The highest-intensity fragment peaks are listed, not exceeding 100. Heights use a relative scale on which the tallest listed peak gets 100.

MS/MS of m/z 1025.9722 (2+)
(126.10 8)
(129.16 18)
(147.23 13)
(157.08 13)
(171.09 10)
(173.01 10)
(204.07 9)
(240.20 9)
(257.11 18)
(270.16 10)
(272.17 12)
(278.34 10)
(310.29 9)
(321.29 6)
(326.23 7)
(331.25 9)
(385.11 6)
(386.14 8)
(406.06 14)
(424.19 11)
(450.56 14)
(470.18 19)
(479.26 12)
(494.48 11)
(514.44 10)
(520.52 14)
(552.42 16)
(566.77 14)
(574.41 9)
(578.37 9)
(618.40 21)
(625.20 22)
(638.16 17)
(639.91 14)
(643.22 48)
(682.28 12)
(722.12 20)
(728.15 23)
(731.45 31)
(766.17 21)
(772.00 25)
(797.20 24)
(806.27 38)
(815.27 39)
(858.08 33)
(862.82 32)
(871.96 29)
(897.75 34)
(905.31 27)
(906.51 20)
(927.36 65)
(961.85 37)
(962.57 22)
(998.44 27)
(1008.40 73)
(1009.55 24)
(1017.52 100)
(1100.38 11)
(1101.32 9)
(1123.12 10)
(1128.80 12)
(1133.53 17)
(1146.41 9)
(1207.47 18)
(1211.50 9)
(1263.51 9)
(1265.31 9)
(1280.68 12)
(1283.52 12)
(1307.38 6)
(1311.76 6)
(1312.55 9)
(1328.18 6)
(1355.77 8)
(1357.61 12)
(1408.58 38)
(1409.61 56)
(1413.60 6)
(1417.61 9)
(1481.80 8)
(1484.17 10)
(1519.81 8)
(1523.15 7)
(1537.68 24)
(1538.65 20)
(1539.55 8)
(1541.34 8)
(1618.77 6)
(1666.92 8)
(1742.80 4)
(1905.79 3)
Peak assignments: {"y(1)": 147.23, "y(2)": 310.29, "y(4)": 552.42, "y(7)": 905.31, "y(9)": 1133.53, "y(12)": 1408.58, "y(13)": 1537.68, "y(15)^2": 897.75, "y(17)^2": 961.85, "b(4)": 386.14, "b(5)": 514.44, "b(6)": 643.22, "b(11)": 1146.41, "b(15)^2": 815.27, "y(1)-18": 129.16, "b(3)-18": 240.20, "b(6)-18": 625.20, "b(7)-18": 682.28, "y(7) M+1": 906.51, "y(13) M+1": 1538.65}
Proposed sequence: EGAQKEGSMLDSHEELYK [0.99]
Theoretical neutral mass: 2049.9313 Da
Explained intensity: 27%
Backbone bonds with an ion: 11 of 17
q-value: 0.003
Measured neutral mass: 2049.930 Da

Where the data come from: Species of origin: Xenopus laevis. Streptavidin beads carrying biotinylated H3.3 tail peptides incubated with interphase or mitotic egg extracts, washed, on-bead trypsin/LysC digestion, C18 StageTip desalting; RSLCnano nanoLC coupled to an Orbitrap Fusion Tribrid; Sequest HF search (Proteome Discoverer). Recorded for this sample: material: egg extract; extract: biotinylated H3.3 N-terminal tail peptide pull-down, streptavidin beads. The peptides come from proteins digested with trypsin. Fragmented by HCD. Expect fragment mass errors of up to 0.5 m/z.